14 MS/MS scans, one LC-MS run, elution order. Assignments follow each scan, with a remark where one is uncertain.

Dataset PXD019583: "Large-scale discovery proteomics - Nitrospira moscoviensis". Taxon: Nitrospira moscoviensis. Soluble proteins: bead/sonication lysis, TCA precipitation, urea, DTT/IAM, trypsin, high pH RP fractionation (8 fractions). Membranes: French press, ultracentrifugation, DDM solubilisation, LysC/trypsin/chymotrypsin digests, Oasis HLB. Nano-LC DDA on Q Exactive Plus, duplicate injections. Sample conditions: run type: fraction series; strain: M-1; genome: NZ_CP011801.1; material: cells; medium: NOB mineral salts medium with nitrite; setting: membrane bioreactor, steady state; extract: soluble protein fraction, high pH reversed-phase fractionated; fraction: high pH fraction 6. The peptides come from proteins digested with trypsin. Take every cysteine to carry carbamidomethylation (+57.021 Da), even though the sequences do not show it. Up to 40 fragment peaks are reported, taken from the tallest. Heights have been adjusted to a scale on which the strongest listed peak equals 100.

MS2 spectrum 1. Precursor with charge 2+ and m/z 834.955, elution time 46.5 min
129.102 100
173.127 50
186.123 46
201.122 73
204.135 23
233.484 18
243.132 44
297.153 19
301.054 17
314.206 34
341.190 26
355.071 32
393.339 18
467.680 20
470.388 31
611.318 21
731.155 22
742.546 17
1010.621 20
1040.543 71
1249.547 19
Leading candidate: SILEGKPIEVFNHGK at M+1
Confidence: 90%
Other contenders: none
Molecular formula: C76H122N20O22
Calculated monoisotopic mass: 1666.9043 Da
Measured neutral mass: 1667.895 Da (M+1 peak)
Fragment assignments: 129.10: y1-H2O; 201.12: b2; 1040.54: y9; 173.13: a2; 186.12: y2-H2O; 314.21: b3; 341.19: y3; 204.14: y2

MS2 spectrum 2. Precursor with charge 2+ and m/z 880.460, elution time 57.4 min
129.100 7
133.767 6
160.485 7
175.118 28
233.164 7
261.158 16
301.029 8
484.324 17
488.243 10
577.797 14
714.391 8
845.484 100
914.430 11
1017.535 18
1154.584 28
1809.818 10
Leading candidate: LFSSAVHGDPYTPLVR at M+1
Confidence: 90%
Other contenders: none
Molecular formula: C81H123N21O23
Calculated monoisotopic mass: 1757.9101 Da
Measured neutral mass: 1758.905 Da (M+1 peak)
Fragment assignments: 845.48: y7; 175.12: y1; 1154.58: y10; 1017.54: y9; 484.32: y4; 261.16: b2; 577.80: y10^2+; 914.43: b9; 488.24: b5-H2O; 233.16: a2

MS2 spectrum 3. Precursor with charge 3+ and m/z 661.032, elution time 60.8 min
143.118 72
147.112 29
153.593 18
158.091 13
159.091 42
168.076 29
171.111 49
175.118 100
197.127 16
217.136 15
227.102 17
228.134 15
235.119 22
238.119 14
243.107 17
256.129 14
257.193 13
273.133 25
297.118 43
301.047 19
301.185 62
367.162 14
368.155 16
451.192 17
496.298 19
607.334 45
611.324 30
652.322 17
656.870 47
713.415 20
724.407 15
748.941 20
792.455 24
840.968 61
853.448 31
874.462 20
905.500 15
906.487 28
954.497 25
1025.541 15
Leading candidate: AVEPSALVTTNIPQRLDR at M+1
Confidence: 90%
Other contenders: none
Molecular formula: C85H146N26O28
Calculated monoisotopic mass: 1979.0800 Da
Measured neutral mass: 1980.074 Da (M+1 peak)
Fragment assignments: 175.12: y1; 143.12: a2; 840.97: y15^2+; 171.11: b2; 656.87: y11^2+; 607.33: y10^2+; 792.46: y14^2+; 713.42: y12^2+; 748.94: y13^2+; 227.10: int(EP); 905.50: y16^2+; 228.13: int(NI); 256.13: int(PSA); 238.12: int(PSA-H2O); 158.09: y1-NH3

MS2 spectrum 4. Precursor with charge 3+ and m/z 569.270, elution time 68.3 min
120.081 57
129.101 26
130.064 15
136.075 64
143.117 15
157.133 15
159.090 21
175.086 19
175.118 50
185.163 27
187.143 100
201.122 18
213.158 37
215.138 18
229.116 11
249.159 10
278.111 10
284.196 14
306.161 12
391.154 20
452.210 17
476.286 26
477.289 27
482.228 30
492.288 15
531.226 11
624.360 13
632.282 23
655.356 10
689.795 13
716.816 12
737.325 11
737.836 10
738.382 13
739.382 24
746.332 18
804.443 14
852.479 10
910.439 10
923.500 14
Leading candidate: TLLDANDLMAQAHVR, carrying a calcium ion in place of two protons (+37.947 Da) at an undetermined site
Confidence: 40%
Other contenders: none
Measured neutral mass: 1704.788 Da
Fragment assignments: 187.14: a2; 175.12: y1; 632.28: y11^2+; 746.33: y13^2+; 215.14: b2; 689.80: y12^2+; 716.82: b13^2+; 531.23: y9-NH3^2+; 737.33: y13-H2O^2+; 737.84: y13-NH3^2+

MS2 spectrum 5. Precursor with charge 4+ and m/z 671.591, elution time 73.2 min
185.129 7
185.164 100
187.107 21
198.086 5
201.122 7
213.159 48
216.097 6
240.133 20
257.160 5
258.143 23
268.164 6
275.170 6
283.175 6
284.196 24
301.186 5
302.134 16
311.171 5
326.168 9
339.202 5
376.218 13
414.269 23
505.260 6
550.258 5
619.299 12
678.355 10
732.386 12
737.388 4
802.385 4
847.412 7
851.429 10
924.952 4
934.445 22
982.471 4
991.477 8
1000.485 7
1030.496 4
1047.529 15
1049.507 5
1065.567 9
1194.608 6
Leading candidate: VIAVSVDPLDSHKGW(+31.99)ISDINETQK
Confidence: 35%
Other contenders: none
Measured neutral mass: 2682.335 Da
Fragment assignments: 185.16: a2; 213.16: b2; 284.20: b3; 258.14: y2-NH3; 934.45: y8; 187.11: int(VS); 302.13: int(SVD); 1047.53: y9; 376.22: y3; 619.30: y5; 732.39: y6; 678.36: int(PLDSHK); 326.17: int(DPL); 991.48: y17-H2O^2+; 201.12: int(IS); 185.13: int(IA); 1000.49: y17^2+; 847.41: y7; 505.26: y4; 275.17: y2; 550.26: int(PLDSH); 257.16: y2-H2O; 1030.50: y9-NH3

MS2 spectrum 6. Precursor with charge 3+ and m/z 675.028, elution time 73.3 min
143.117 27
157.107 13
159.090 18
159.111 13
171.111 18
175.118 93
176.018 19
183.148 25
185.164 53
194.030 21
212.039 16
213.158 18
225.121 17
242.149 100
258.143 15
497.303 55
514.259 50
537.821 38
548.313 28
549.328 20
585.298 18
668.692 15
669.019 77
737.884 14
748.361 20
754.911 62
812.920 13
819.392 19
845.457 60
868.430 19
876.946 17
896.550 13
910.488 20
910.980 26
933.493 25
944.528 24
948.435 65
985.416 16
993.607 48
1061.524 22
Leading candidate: RLEDAYAELVSARPYLR at M+1
Confidence: 99%
Other contenders: none
Molecular formula: C90H144N26O27
Calculated monoisotopic mass: 2021.0694 Da
Measured neutral mass: 2022.062 Da (M+1 peak)
Fragment assignments: 175.12: y1; 669.02: precursor-NH3^3+; 948.44: b8; 754.91: y13^2+; 845.46: y7-NH3; 185.16: int(LV-CO); 514.26: b4; 537.82: y9^2+; 548.31: y4; 933.49: y16^2+; 944.53: y8-NH3; 1061.52: b9; 748.36: b6; 819.39: b7; 868.43: y15-NH3^2+; 585.30: b5; 213.16: int(LV); 876.95: y15^2+; 668.69: precursor-H2O^3+; 258.14: int(VSA); 737.88: b13^2+; 157.11: y1-H2O

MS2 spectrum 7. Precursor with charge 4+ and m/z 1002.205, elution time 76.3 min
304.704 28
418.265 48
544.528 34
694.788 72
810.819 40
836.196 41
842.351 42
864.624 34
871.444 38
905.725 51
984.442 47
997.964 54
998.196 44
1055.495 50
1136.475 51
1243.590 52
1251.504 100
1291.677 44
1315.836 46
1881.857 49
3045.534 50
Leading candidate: DRPMTAFMADDHMTVTHDDSARPDHVWSYSLGLTK at M+2
Confidence: 60%
Other contenders: none
Measured neutral mass: 4004.791 Da (M+2 peak)
Fragment assignments: 1251.50: b11; 694.79: b12^2+; 1136.48: b10; 418.27: y4; 810.82: b14^2+

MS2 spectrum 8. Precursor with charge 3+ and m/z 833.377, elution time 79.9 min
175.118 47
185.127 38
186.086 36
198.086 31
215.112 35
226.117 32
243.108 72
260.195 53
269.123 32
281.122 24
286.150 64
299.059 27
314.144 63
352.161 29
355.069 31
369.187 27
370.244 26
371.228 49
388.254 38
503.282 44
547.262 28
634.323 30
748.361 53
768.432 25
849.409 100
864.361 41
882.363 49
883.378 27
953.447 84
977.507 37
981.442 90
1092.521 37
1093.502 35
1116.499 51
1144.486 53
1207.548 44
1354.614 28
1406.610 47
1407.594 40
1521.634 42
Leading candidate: no confident match
Measured neutral mass: 2497.109 Da

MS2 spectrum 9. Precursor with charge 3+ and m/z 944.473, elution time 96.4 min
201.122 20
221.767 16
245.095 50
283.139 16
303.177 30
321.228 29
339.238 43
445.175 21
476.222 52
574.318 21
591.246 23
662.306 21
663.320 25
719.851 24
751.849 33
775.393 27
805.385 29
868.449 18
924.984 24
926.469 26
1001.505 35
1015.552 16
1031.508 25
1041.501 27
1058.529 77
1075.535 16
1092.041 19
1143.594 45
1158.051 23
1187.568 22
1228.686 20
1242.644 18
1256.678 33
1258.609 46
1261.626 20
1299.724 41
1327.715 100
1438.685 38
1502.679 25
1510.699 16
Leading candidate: SGVDSLRDVTLLAPM(+15.99)AEGPVTIDWDR at M+2
Confidence: 90%
Other contenders: none
Molecular formula: C122H197N33O42S
Calculated monoisotopic mass: 2828.4015 Da
Measured neutral mass: 2830.397 Da (M+2 peak)
Fragment assignments: 1327.72: b13; 1058.53: y9; 476.22: y3; 245.10: int(PM(+15.99)); 1258.61: y11; 1143.59: b11; 1299.72: a13; 1438.69: y13-CH4SO; 1001.51: y8; 1256.68: b12; 751.85: y13^2+; 805.39: y6; 1041.50: y9-NH3; 1502.68: y13; 719.85: y13-CH4SO^2+; 591.25: y4; 1187.57: y10; 445.18: int(PM(+15.99)AE); 201.12: int(SL); 1261.63: b24-H2O^2+; 1228.69: a12

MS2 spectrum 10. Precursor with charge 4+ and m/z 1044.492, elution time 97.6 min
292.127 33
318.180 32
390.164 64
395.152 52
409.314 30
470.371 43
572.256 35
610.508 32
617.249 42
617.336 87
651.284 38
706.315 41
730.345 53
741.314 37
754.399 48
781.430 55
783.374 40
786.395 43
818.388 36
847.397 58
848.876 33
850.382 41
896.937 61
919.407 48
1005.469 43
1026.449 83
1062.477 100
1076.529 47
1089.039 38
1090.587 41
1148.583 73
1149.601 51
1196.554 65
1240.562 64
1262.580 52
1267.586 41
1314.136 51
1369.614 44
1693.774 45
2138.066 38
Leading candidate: IEDCVIGGSETTGVQFADSQATLVGNFIHDNDHGVNVAGK at M+3
Confidence: 45%
Other contenders: IEDCVIGGSETTGVQFADSQ(+0.98)ATLVGNFIHDNDHGVNVAGK at M+2 (prob. 10%)
A deamidated peptide is hard to tell from a heavier isotope of the unmodified one.
Measured neutral mass: 4173.939 Da (M+3 peak)
Fragment assignments for the first candidate: 896.94: y17^2+; 847.40: y16^2+; 781.43: y8; 730.35: b6; 1262.58: b12; 1693.77: b16; 617.25: b5

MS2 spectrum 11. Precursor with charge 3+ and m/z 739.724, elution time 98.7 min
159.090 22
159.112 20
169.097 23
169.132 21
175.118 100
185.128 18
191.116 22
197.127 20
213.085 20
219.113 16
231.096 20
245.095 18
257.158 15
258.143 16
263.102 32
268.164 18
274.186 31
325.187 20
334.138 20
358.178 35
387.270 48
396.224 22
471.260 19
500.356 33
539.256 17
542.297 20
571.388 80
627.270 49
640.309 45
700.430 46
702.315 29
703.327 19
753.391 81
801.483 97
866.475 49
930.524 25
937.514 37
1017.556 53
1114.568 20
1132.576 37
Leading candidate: APVQPM(+15.99)LLAFDSETEALLVR at M+1
Confidence: 98%
Other contenders: none
Molecular formula: C99H162N24O31S
Calculated monoisotopic mass: 2215.1559 Da
Measured neutral mass: 2216.150 Da (M+1 peak)
Fragment assignments: 175.12: y1; 801.48: y7; 753.39: b7; 571.39: y5; 1017.56: y9; 866.48: b8; 387.27: y3; 700.43: y6; 640.31: b6; 1132.58: y10; 937.51: b9; 358.18: int(PM(+15.99)L); 500.36: y4; 263.10: int(FD); 274.19: y2; 930.52: y8; 169.10: b2; 396.22: b4; 191.12: int(AF-CO); 169.13: int(PV-CO); 197.13: int(PV); 325.19: int(PVQ); 231.10: int(ET); 1114.57: y10-H2O; 334.14: int(AFD); 542.30: int(PM(+15.99)LLA); 213.09: int(ET-H2O); 471.26: int(PM(+15.99)LL); 185.13: int(LA); 268.16: b3; 245.10: int(PM(+15.99)); 219.11: int(AF); 257.16: y2-NH3

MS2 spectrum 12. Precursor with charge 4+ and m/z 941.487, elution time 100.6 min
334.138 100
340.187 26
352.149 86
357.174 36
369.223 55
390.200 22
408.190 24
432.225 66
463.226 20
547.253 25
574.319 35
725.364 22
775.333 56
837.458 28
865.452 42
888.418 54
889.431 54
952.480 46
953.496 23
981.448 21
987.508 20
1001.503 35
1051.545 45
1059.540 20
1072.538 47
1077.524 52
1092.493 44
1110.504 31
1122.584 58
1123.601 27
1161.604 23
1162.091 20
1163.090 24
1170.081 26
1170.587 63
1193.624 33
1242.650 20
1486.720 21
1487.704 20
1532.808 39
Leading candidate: GSDIVHDADVTILTPDLHIATLDKDASLDIEMTVK at M+1
Confidence: 40%
Other contenders: GTNDKESPM(+15.99)PAIHKPPISLSLPELAAVDTWLYVR at M+1 (prob. 20%)
The evidence is split between these peptides.
Measured neutral mass: 3761.919 Da (M+1 peak)
Fragment assignments for the first candidate: 1092.49: b11-H2O; 1110.50: b11; 1163.09: y21^2+

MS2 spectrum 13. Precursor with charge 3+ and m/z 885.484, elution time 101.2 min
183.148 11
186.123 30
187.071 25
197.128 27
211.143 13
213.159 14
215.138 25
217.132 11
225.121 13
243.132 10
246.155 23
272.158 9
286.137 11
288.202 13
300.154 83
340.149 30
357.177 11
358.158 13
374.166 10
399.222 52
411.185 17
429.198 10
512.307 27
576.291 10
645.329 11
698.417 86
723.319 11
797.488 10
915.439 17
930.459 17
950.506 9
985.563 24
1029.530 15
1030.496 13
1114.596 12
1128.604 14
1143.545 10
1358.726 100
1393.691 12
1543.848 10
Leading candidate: DAIVLLEGVEAGKPFETSVPLIEAR at M+1
Confidence: 99%
Other contenders: none
Molecular formula: C120H197N29O38
Calculated monoisotopic mass: 2652.4374 Da
Measured neutral mass: 2653.430 Da (M+1 peak)
Fragment assignments: 1358.73: y12; 698.42: y6; 300.15: b3; 399.22: b4; 186.12: int(GK); 197.13: int(VP); 512.31: b5; 187.07: b2; 215.14: int(LE-CO); 985.56: y9; 246.16: y2; 213.16: int(IV); 211.14: int(PL); 225.12: int(LE-H2O); 1114.60: y10; 357.18: int(GVEA); 286.14: int(EGV); 183.15: int(PL-CO); 1543.85: y14; 797.49: y7; 243.13: int(LE); 950.51: y18^2+; 272.16: a3

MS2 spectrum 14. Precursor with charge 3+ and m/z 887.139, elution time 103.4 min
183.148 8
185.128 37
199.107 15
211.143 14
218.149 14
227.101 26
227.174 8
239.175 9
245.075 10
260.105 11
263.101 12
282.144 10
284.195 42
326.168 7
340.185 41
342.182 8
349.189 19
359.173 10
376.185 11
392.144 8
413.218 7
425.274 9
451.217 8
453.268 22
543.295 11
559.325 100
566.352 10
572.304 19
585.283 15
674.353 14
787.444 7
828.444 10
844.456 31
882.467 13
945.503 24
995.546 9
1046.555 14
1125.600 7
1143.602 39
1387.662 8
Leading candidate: ALVM(+15.99)QPEIILFDEPTTGLDPLMAK at M+1
Confidence: 75%
Other contenders: ALVMQP(+15.99)EIILFDEPTTGLDPLMAK at M+1 (prob. 10%)
Too few site-determining ions to place the modification firmly.
Measured neutral mass: 2658.395 Da (M+1 peak)
Fragment assignments for the first candidate: 559.33: y5; 284.20: b3; 340.19: int(PEI); 1143.60: y11; 185.13: b2; 844.46: y8; 227.10: int(PE); 945.50: y9; 453.27: int(PEII); 349.19: y3; 572.30: y11^2+; 585.28: int(PTTGLD); 199.11: int(PT); 1046.56: y10; 218.15: y2; 674.35: y6; 211.14: int(PL); 263.10: int(FD); 376.19: int(LFD); 566.35: int(PEIIL); 245.08: int(DE); 183.15: int(PL-CO); 227.17: int(II); 342.18: int(PLM); 1387.66: y13; 392.14: int(FDE); 1125.60: y11-H2O; 413.22: b4-H2O; 326.17: int(LDP)